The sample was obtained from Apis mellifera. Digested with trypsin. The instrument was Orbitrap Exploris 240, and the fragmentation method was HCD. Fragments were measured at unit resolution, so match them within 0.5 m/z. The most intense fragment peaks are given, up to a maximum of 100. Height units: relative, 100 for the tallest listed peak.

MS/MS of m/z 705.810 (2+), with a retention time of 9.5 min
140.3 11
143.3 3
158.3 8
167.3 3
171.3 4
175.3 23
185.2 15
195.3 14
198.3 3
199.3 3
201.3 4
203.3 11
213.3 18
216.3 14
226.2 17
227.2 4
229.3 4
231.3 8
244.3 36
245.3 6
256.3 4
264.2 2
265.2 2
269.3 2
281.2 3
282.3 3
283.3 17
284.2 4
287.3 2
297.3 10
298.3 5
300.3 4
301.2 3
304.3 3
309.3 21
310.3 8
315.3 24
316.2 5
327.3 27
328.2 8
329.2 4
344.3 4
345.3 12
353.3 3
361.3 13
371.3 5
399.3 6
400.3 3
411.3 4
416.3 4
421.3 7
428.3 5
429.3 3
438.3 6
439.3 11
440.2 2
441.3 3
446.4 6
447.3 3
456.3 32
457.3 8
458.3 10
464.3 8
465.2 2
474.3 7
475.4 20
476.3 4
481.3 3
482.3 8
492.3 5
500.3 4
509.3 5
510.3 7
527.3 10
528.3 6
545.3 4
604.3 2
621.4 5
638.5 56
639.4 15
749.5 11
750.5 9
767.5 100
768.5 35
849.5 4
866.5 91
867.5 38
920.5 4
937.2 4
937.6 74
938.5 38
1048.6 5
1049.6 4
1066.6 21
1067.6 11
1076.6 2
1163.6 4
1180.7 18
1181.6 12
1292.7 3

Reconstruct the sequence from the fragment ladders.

The neutral mass of the precursor (m/z 705.810, 2+) is 1409.605 Da.

The y ladder begins at 19.018 (water plus a proton) and is read from the C-terminus:
y1 175.3: +156.3 = R
y2 304.3: +129.0 = E
y3 361.3: +57.0 = G
y4 475.4: +114.1 = N
y5 638.5: +163.1 = Y
y6 767.5: +129.0 = E
y7 866.5: +99.0 = V
y8 937.6: +71.1 = A
y9 1066.6: +129.0 = E
y10 1180.7: +114.1 = N
Last y -> MH+ (whole peptide): 229.9 = possibly D + D, or E + T, or M + V

Take a proton (1.007) as the start and read the b series from the N-terminus:
b2 231.3: +230.3 = possibly D + D, or E + T, or M + V
b3 345.3: +114.0 = N
b4 474.3: +129.0 = E
b5 545.3: +71.0 = A

Combined: (230.3 Da)NEAVEYNGER. These steps give only the mass of each gap.

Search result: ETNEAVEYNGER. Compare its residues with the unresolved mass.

ET accounts for the 230.3 gap (calc. 230.090).
The peptide's calculated mass is 1409.606 Da.

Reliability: high
Labelled peaks: y1-NH3 at 158.3; y1 at 175.3; a2 at 203.3; b2-H2O at 213.3; b2 at 231.3; y2-NH3 at 287.3; y2 at 304.3; b3-H2O at 327.3; y3-NH3 at 344.3; b3 at 345.3; y3 at 361.3; a4 at 446.4; b4-H2O at 456.3; y4-NH3 at 458.3; b4 at 474.3; y4 at 475.4; y4 M+1 at 476.3; b5-H2O at 527.3; b5 at 545.3; y5-NH3 at 621.4; y5 at 638.5; y5 M+1 at 639.4; y6-H2O at 749.5; y6 at 767.5; y6 M+1 at 768.5; y7-NH3 at 849.5; y7 at 866.5; y7 M+1 at 867.5; y8-NH3 at 920.5; y8 at 937.6; y8 M+1 at 938.5; y9-H2O at 1048.6; y9 at 1066.6; y9 M+1 at 1067.6; y10-NH3 at 1163.6; y10 at 1180.7; y10 M+1 at 1181.6